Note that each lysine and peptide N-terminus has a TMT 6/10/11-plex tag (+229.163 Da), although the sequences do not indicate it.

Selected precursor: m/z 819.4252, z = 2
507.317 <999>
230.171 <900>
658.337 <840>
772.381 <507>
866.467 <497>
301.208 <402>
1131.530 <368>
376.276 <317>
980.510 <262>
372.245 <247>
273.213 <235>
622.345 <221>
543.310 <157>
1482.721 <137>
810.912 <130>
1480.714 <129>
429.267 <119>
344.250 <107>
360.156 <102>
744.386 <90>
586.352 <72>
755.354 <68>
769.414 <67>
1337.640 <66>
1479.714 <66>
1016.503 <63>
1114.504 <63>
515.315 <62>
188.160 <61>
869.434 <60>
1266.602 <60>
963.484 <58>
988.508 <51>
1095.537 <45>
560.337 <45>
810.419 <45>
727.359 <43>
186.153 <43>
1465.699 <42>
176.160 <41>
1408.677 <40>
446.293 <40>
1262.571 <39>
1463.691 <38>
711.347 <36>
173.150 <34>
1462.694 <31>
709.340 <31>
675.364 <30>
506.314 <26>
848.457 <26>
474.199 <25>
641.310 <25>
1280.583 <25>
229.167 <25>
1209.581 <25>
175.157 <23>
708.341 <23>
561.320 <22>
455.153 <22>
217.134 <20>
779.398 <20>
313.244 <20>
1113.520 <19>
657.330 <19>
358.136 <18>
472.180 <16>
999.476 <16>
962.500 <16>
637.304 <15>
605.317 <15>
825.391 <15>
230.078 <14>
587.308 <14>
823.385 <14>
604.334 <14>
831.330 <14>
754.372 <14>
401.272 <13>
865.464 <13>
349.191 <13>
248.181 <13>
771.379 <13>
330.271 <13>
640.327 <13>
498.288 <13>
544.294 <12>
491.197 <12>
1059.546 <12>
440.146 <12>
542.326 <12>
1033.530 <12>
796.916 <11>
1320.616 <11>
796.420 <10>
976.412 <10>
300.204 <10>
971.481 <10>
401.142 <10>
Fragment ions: 507.317 is y2, 230.171 is cleaved tag, 658.337 is b5, 772.381 is b6, 866.467 is y5, 301.208 is b1, 1131.530 is b9, 376.276 is y1, 980.510 is y6, 372.245 is b2, 273.213 is a1, 622.345 is y3, 543.310 is b4, 810.912 is p-NH3²⁺, 429.267 is b3, 344.250 is a2, 360.156 is int. PFD, 744.386 is a6, 755.354 is b6-NH3, 769.414 is y4, 1337.640 is y10, 1016.503 is b8, 1114.504 is b9-NH3, 515.315 is a4, 869.434 is b7, 1266.602 is y9, 963.484 is y6-NH3, 988.508 is a8, 1095.537 is y7, 810.419 is p-H2O²⁺, 1262.571 is b10, 848.457 is y5-H2O, 474.199 is int. DNPF, 641.310 is b5-NH3, 1209.581 is y8, 1113.520 is b9-H2O, 358.136 is int. AGND, 999.476 is b8-NH3, 962.500 is y6-H2O, 605.317 is y3-NH3, 230.078 is int. ND, 604.334 is y3-H2O, 754.372 is b6-H2O, 401.272 is a3, 640.327 is b5-H2O, 491.197 is int. PFDM, 1320.616 is y10-NH3, 401.142 is int. GNDN
Candidate: AAGNDNPFDMK
Chance of being right: 99%
Calculated mass: 1636.8285 Da; Error: +4.5 ppm; Bonds covered: 10 of 10; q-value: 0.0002; From protein: RH49324p (COX5B, Q86NN8); Position in protein: 82-92; Species: Drosophila melanogaster; Observed mass: 1636.836 Da

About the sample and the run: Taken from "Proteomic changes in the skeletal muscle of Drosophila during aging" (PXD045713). organism=Drosophila melanogaster. Sample conditions: run type: fraction series; strain: w1118; material: thorax (skeletal muscle), male; mixed conditions: age 1 week and 8 weeks; fraction: 15. Digestion protease: trypsin. The fragmentation method was HCD, and the measurements were made on Orbitrap Fusion.